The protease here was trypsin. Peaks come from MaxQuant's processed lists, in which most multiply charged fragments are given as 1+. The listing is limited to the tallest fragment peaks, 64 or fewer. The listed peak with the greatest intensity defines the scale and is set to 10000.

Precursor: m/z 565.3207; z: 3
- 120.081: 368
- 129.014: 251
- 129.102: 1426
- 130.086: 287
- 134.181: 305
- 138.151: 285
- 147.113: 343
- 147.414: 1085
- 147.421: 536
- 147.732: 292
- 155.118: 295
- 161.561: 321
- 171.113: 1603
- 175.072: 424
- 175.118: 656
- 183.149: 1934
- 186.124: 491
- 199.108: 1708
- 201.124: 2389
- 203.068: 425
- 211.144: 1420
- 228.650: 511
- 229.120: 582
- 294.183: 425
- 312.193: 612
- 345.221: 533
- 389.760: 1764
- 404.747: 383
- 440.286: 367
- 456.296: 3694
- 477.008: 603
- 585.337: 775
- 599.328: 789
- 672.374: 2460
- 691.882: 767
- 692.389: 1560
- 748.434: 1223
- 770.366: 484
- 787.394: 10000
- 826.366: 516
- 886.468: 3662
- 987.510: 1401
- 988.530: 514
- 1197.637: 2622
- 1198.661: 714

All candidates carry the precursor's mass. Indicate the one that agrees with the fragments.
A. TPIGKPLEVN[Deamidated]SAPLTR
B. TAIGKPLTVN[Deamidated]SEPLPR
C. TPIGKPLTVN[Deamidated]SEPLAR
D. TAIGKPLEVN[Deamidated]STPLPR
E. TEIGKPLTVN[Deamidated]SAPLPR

(C)
Matched ions (b and y): 8 for A, 1 for B, 15 for C, 1 for D and 1 for E.

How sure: 0.99
Annotated peaks:
y1 +R: 175.118
y4 +PLA: 456.296
y4^2: 228.650
y5 +E: 585.337
y6 +S: 672.374
y7 +N[Deamidated]: 787.394
y8 +V: 886.468
y9 +T: 987.510
y11 +PL: 1197.637
y11^2: 599.328
y13^2 +GK: 691.882
y14^2 +I: 748.434
b2 +TP: 199.108
b3 +I: 312.193
b8^2: 404.747
y7-NH3: 770.366
b3-H2O: 294.183
b7-H2O^2: 345.221
a2: 171.113
int(N[Deamidated]S-CO): 175.072
int(PI-CO): 183.149
int(GK): 186.124
int(TV): 201.124
int(N[Deamidated]S): 203.068
int(PI): 211.144
int(KPLT): 440.286